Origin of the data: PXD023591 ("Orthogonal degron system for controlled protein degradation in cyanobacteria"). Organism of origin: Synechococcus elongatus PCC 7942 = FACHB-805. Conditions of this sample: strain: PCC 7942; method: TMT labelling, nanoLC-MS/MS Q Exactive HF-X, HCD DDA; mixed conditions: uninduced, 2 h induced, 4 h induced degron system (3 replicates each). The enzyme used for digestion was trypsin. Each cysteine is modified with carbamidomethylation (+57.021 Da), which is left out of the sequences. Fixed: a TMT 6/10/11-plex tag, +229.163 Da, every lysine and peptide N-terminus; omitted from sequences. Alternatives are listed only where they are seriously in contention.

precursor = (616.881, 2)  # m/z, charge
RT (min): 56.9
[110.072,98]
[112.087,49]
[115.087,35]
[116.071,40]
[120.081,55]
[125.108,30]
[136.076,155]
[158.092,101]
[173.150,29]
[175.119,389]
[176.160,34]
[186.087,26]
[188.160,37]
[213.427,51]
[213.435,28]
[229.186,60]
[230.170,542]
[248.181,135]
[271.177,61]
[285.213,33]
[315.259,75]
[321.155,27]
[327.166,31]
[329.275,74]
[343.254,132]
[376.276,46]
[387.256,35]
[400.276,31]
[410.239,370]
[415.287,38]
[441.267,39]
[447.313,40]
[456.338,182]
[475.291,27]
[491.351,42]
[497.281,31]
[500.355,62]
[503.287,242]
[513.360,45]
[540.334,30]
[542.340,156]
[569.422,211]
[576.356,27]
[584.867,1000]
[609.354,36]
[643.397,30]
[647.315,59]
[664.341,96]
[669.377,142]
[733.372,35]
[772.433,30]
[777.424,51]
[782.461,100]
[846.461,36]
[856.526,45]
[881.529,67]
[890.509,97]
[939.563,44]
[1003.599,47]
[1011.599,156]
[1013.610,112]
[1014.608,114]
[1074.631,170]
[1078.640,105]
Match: LIIPTQYR
Reliability: 0.99
Modifications: only the fixed ones
Molecular formula: C55[13C]4H98N13[15N]O14
Monoisotopic mass: 1231.7491 Da
Intensity explained: 34%
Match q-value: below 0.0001
Source protein: Zn-dependent hydrolase (Synpcc7942_0399, Q31R88)
Explained peaks: immonium R-17 at 112.087; immonium Y at 136.076; y(1)-17 at 158.092; y(1) at 175.119; tag ion at 230.170; a(1) at 315.259; y(2)-17 at 321.155; internal PTQ at 327.166; b(1) at 343.254; b(2) at 456.338; b(3) at 569.422; y(5)-17 at 647.315; y(5) at 664.341; y(6) at 777.424; y(7) at 890.509
Probably co-isolated: M(+15.99)QVEIVLR (2+), giving y(4) at 500.355; b(4) at 733.372; b(5) at 846.461; y(7) at 856.526